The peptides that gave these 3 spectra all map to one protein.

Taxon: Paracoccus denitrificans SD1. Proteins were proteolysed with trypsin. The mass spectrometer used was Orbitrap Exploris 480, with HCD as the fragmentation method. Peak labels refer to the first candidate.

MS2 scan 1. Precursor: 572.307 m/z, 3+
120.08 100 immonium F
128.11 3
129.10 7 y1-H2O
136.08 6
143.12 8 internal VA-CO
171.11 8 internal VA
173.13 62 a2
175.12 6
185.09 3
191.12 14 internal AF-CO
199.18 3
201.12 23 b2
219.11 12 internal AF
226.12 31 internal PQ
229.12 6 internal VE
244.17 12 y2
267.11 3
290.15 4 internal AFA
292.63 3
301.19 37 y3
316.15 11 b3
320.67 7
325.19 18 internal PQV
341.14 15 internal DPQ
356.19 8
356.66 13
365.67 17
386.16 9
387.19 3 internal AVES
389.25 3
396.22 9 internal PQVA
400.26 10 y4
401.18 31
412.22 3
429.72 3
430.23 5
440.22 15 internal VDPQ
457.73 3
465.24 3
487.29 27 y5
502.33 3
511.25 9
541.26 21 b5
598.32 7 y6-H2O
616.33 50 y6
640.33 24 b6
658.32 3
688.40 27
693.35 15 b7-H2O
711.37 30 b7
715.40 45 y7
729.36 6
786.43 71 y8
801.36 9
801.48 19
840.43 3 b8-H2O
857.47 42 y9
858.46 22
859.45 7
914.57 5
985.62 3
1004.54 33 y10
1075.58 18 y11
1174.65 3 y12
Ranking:
1. TVDPQVAFAAVESVGPK 99%
Likely interfering peptide: HEHPTQALLDALTIR (3+, m/z 572.31): y1 175.12, b2 267.11, y3 389.25, y4 502.33, y6 688.40, b7 801.36, y7 801.48, y8 914.57

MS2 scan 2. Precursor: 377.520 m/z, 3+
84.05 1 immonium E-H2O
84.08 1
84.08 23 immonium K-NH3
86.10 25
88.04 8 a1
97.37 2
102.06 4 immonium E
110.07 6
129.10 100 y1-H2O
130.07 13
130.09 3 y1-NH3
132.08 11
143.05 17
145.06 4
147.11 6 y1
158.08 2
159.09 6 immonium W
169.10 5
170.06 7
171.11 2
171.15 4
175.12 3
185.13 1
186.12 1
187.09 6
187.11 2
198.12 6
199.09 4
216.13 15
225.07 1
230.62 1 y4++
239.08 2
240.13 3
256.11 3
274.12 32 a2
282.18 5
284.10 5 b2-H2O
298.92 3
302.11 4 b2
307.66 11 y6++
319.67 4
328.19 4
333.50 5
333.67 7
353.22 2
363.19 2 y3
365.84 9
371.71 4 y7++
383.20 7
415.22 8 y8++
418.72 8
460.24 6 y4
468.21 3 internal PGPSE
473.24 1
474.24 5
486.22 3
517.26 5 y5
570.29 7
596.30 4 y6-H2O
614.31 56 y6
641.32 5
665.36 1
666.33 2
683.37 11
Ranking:
1. DWSKPGPSEK 99%

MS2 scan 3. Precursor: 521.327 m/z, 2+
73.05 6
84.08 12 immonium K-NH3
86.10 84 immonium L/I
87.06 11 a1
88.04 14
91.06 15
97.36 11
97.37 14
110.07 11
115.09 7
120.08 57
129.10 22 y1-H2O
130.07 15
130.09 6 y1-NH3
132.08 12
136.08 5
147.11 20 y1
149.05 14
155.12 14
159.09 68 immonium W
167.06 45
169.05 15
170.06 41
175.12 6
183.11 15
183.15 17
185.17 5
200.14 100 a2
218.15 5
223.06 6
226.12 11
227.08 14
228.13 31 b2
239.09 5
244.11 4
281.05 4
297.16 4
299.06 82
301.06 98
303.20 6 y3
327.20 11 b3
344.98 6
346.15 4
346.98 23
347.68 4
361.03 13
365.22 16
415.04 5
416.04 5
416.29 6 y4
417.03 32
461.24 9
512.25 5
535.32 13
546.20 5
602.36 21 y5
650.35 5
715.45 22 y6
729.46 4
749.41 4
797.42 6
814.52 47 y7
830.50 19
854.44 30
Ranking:
1. NIVLWLGVK 99%

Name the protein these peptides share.
Protein-export membrane protein SecF (secF, A1B1X2).

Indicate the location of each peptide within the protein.
TVDPQVAFAAVESVGPK (124-140), NIVLWLGVK (297-305), DWSKPGPSEK (307-316).

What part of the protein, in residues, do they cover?
36 of 330 amino acid residues (11%).